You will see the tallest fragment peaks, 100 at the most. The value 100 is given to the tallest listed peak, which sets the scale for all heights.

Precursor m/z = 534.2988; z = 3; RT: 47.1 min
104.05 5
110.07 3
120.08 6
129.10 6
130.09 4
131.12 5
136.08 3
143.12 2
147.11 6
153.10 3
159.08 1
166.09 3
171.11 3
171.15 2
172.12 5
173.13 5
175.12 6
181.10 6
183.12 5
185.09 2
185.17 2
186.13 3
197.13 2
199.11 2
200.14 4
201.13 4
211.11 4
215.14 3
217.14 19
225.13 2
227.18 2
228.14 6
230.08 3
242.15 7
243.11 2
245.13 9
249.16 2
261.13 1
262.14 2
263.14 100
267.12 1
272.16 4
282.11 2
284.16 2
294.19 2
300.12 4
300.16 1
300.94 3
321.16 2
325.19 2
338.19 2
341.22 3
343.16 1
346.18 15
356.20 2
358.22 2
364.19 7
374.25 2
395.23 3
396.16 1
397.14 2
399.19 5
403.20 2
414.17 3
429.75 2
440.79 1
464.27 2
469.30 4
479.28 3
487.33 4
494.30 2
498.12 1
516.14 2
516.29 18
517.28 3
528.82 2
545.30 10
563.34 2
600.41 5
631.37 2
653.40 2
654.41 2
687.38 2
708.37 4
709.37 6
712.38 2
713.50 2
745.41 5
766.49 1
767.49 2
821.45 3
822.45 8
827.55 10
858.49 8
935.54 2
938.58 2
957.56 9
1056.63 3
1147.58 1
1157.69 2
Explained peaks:
147.11	y1
294.19	y2
395.23	y3
494.30	y4
631.37	y5
745.41	y6
858.49	y7
429.75	y7²⁺
957.56	y8
479.28	y8²⁺
1056.63	y9
528.82	y9²⁺
1157.69	y10
687.38	y12²⁺
228.14	b2
343.16	b3
129.10	y1-H2O
130.09	y1-NH3
211.11	b2-NH3
545.30	b10-H2O²⁺
200.14	a2
110.07	imm. H
120.08	imm. F
Best match: LNDTTVVLNHVTFK
Est. probability: 0.90
PTMs: none
Calculated mass: 1599.8621 Da
Explained intensity: 20%
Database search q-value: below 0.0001
Protein match: Thiol reductant ABC exporter subunit CydC (cydC, A0AB35G0S3)
Order not fixed by the main ion series: L1-N2

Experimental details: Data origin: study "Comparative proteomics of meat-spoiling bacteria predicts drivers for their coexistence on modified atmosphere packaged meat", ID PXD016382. Conditions of this sample: material: bacterial cells; medium: meat simulation medium; time: exponential growth phase. Digested with trypsin. Fragmentation by HCD; spectra measured on Q Exactive HF-X.